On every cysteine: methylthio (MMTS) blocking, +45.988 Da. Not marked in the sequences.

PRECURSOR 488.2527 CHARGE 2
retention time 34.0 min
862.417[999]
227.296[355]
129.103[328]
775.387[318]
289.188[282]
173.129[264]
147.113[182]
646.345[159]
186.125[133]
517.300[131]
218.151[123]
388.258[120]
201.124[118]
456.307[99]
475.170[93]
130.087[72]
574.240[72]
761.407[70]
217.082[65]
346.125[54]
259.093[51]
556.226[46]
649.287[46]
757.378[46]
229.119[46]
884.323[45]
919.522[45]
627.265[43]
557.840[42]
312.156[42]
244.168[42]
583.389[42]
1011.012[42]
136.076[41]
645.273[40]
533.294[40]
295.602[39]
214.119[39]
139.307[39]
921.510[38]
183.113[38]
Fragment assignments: {"147.11": "y1 +K", "218.15": "y2 +A", "289.19": "y3 +A", "388.26": "y4 +V", "517.30": "y5 +E", "646.35": "y6 +E", "775.39": "y7 +E", "862.42": "y8 +S", "201.12": "b2 +IS", "129.10": "y1-18", "130.09": "y1-17", "757.38": "y7-18", "183.11": "b2-18", "312.16": "b3-18", "173.13": "a2", "217.08": "internal SE", "229.12": "internal EV", "259.09": "internal EE", "346.13": "internal SEE", "475.17": "internal SEEE"}
Likeliest peptide: ISEEEVAAK
Estimated confidence: near certain
Modifications: none
Molecular formula: C41H70N10O17
Calculated mass: 974.4920 Da
Precursor mass error: -1.2 ppm
Bond coverage: 8 of 8
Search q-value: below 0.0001

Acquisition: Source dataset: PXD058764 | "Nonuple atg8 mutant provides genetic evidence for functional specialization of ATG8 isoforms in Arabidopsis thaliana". The sample comes from Arabidopsis thaliana. Sample details: strain: Col-0; material: seedlings, 7-day-old; extract: streptavidin pull-down of biotinylated proteins, on-bead trypsin digest. Digestion was done with trypsin. Precursors were fragmented using HCD; instrument: Orbitrap Exploris 480.